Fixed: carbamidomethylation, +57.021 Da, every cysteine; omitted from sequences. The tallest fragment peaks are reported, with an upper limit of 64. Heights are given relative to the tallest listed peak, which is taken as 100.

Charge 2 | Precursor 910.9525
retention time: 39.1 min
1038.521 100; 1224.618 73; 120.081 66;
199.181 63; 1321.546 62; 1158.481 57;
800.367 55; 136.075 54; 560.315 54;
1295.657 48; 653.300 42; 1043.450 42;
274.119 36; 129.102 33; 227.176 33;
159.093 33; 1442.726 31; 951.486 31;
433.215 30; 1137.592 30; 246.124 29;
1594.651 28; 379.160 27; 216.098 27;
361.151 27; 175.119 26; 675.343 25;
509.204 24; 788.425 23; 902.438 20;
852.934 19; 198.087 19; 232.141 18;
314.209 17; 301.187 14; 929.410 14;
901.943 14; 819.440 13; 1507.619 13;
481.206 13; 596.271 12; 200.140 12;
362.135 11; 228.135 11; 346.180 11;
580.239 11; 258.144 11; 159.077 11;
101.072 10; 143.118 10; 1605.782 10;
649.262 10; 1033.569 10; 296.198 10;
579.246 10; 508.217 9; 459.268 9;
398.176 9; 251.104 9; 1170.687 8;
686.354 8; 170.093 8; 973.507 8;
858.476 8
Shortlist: {"QSYFASVSYLDTQVGR": 0.90}
Calculated mass: 1819.8741 Da
Precursor error: +9.0 ppm
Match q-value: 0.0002
From protein: Iduronate 2-sulfatase (IDS, A0A3Q2I943)
Species: Equus caballus
Order not fixed by the main ion series: Q1-S2, Q13-V14
What each peak is: 101.072 = a1; 120.081 = F immonium; 136.075 = Y immonium; 159.077 = int AS; 175.119 = y1; 198.087 = b2-18; 200.140 = int QV-28; 216.098 = b2; 228.135 = int QV; 232.141 = y2; 251.104 = int SY; 258.144 = int ASV; 361.151 = b3-18; 362.135 = b3-17; 379.160 = b3; 459.268 = y4; 508.217 = b4-18; 509.204 = b4-17; 560.315 = y5; 580.239 = b5-17; 675.343 = y6; 788.425 = y7; 901.943 = precursor-18^2; 902.438 = precursor-17^2; 951.486 = y8; 1038.521 = y9; 1137.592 = y10; 1224.618 = y11; 1295.657 = y12; 1442.726 = y13; 1605.782 = y14

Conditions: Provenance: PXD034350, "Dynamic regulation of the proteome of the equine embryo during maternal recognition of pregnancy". Origin (species): Equus caballus. Digest: trypsin. Mass spectrometer: Q Exactive HF. Fragmentation method: HCD.